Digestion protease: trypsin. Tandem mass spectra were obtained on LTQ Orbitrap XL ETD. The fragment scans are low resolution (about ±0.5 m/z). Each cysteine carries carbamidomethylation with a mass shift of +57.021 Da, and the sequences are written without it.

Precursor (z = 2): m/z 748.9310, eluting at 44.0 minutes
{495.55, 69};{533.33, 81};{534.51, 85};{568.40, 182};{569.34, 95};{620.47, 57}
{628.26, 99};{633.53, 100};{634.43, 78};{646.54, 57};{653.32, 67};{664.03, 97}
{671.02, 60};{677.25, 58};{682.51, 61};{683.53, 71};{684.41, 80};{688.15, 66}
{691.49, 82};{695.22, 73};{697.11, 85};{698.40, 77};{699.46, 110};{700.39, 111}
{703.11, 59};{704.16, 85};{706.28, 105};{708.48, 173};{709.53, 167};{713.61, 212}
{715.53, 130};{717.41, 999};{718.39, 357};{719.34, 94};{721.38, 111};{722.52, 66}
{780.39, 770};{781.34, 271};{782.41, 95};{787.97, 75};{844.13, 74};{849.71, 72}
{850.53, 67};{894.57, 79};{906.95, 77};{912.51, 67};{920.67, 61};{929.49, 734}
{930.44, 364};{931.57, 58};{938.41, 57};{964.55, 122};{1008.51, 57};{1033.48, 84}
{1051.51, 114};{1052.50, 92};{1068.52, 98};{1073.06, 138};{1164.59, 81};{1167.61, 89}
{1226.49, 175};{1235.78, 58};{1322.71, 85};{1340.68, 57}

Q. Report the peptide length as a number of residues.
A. 15 residues long.

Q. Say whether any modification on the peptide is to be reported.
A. Nope.

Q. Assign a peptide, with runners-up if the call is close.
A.
#1 AVAAVRPDLASIASR | confident, 99%

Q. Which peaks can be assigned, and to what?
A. y5 533.33 | y7 +LA 717.41 | y9 +PD 929.49 | y12(2+) +AVR 628.26 | y13(2+) +A 664.03 | y14(2+) +V 713.61 | b6 568.40 | b8 +PD 780.39 | b10 +LA 964.55 | b11 +S 1051.51 | b12 +I 1164.59 | b13 +A 1235.78 | b14 +S 1322.71 | y7-NH3 700.39 | y9-NH3 912.51 | y10-NH3 1068.52 | y11-NH3 1167.61 | b11-H2O 1033.48 | y7+i 718.39 | b8+i 781.34 | y9+i 930.44 | b11+i 1052.50

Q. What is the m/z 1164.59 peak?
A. m/z 1164.59 corresponds to b12, i.e. the first 12 residues (AVAAVRPDLASI), charge 1+.